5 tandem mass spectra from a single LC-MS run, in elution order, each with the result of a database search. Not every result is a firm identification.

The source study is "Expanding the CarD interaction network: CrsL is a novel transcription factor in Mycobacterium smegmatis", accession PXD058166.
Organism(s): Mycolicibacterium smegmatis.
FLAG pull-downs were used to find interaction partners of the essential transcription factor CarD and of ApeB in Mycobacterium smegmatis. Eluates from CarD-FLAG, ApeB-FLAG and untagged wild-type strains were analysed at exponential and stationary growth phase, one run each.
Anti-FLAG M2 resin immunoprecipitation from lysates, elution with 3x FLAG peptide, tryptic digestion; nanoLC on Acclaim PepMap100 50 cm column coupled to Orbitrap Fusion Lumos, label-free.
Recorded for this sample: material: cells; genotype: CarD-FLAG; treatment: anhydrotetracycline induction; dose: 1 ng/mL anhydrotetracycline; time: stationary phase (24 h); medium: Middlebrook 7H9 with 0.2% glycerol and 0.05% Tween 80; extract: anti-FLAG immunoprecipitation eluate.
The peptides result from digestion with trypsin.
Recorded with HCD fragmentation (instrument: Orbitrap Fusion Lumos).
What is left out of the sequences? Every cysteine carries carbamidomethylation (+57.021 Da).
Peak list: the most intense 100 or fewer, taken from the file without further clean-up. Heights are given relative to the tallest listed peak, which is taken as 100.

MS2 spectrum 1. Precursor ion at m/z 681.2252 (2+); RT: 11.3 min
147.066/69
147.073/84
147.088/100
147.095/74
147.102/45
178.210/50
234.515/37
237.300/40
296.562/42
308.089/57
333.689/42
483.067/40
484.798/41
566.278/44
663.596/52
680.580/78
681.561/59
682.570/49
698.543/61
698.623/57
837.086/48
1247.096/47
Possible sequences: unknown

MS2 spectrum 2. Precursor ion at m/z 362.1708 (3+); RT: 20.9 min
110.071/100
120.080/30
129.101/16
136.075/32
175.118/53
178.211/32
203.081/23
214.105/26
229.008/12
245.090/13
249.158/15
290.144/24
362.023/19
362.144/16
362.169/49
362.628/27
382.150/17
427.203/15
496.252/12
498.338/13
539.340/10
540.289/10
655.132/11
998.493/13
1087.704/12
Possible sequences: no confident match

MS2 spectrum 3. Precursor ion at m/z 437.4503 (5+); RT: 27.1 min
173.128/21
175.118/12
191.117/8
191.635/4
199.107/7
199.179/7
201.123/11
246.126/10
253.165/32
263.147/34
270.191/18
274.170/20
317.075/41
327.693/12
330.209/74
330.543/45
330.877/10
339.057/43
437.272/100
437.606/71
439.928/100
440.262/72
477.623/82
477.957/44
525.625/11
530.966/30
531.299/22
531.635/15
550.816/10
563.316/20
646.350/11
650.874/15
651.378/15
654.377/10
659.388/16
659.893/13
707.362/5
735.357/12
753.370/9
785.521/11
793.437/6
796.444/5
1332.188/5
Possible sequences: no reliable match

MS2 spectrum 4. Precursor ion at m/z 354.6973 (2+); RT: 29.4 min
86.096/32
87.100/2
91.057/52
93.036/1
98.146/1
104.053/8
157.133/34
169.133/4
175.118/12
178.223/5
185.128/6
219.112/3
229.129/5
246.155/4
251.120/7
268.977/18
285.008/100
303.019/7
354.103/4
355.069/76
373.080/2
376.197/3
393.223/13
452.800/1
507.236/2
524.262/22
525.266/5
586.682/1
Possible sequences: none found

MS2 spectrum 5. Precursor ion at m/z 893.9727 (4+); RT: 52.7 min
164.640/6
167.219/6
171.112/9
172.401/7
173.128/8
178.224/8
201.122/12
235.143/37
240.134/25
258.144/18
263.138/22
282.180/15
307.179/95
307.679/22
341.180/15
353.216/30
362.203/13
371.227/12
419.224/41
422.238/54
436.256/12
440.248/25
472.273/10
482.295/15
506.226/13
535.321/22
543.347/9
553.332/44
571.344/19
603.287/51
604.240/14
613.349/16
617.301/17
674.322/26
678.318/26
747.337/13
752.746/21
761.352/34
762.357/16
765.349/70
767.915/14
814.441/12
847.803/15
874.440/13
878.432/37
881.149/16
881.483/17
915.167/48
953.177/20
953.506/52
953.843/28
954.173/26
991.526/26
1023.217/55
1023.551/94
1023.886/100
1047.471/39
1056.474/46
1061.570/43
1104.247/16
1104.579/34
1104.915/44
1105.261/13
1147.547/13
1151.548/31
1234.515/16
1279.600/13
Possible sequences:
  VYENPIDTTVSVYRPNTTLAVTIPTVDPQRGR | tentative, 60%
Fragment assignments: 613.349 y5 | 307.179 y5^2 | 814.441 y22^3 | 881.149 y24^3 | 953.177 y26^3 | 1023.217 y28^3 | 1104.247 y30^3 | 263.138 b2 | 506.226 b4 | 235.143 a2 | 307.679 y5^2 M+1 | 881.483 y24^3 M+1 | 953.506 y26^3 M+1 | 953.843 y26^3 M+2 | 954.173 y26^3 M+3 | 1023.551 y28^3 M+1 | 1023.886 y28^3 M+2 | 1104.579 y30^3 M+1 | 1104.915 y30^3 M+2